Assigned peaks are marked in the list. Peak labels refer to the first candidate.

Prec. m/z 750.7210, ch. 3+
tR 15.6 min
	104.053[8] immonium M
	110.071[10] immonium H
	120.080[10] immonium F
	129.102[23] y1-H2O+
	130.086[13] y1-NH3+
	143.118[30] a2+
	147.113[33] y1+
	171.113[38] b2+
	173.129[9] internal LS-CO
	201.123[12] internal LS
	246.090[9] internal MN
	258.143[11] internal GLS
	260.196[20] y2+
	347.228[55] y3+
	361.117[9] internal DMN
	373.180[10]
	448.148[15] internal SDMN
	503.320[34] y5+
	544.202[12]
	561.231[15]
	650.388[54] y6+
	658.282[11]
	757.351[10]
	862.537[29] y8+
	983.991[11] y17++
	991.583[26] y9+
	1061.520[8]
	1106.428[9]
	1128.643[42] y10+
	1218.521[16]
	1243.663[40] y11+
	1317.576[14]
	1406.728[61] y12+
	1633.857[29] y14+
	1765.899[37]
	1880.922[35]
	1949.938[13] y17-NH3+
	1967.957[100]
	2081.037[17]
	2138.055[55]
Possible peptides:
#1 LGLSDMNLYDHELVFGVSLK	confident, 99%
Molecular formula: C102H160N24O31S
Theoretical neutral mass: 2249.1402 Da
Precursor error: +0.4 ppm
Intensity explained: 65%
Bond coverage: 13 of 19
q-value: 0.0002

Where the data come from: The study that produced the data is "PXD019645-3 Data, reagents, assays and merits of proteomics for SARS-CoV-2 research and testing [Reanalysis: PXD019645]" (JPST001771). Sample conditions: material: cells. Protease for the digest: trypsin. MS/MS acquired on Orbitrap Fusion Lumos.